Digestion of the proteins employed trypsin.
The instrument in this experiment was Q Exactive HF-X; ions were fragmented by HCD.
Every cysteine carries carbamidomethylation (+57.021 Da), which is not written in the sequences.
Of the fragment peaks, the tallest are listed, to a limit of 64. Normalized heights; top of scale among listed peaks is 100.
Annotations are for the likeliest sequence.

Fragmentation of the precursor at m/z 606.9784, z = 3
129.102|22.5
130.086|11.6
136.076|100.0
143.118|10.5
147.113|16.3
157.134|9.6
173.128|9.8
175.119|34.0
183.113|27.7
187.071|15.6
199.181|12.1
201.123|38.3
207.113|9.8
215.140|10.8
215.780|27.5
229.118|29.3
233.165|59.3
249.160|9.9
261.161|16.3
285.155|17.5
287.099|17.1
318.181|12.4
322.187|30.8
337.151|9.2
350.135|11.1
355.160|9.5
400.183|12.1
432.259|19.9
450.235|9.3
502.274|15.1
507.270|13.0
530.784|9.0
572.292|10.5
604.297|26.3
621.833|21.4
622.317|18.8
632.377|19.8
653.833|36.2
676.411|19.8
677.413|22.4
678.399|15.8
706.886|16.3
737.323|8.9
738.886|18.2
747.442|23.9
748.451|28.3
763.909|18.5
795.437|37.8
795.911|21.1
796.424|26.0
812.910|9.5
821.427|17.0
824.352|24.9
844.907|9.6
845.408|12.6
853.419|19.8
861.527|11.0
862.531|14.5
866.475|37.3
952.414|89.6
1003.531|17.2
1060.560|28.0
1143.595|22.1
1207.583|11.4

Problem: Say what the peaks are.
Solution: 136.08 = Imm-Y | 175.12 = y1 | 201.12 = a2 | 229.12 = b2 | 285.16 = int NGL | 287.10 = int DNG | 400.18 = b4 | 432.26 = y4 | 502.27 = y9^2 | 530.78 = y10^2 | 604.30 = y11^2 | 621.83 = y12-64^2 | 632.38 = y6 | 653.83 = y12^2 | 706.89 = y14-64^2 | 738.89 = y14^2 | 763.91 = y15-64^2 | 795.44 = y7 | 795.91 = y15^2 | 821.43 = y16-64^2 | 844.91 = y16-17^2 | 845.41 = y16-17^2 13C | 853.42 = y16^2 | 866.48 = y8 | 1003.53 = y9 | 1060.56 = y10 | 1143.60 = y11-64 | 1207.58 = y11

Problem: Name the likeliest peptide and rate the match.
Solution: LDNGLVM[Oxidation]GHAYTVTGVR
Confidence in the match: secure

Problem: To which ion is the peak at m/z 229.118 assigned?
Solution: The ion b2 accounts for m/z 229.118: the first 2 residues (LD), charge 1+.